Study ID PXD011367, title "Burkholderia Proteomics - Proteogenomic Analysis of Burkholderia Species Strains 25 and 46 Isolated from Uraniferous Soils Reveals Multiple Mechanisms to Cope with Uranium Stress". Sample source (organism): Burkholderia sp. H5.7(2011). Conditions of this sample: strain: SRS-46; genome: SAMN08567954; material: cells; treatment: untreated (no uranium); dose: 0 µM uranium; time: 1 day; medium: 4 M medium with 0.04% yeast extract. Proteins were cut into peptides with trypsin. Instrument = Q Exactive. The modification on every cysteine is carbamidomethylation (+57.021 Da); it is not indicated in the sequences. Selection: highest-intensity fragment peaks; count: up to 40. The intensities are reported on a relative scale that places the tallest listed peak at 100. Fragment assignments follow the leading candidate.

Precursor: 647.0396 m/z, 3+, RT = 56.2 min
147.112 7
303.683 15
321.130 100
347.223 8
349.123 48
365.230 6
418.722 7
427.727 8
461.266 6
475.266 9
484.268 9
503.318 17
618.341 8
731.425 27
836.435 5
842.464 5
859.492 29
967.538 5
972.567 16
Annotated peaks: none
Potential peptides: unidentified
Neutral mass: 1938.097 Da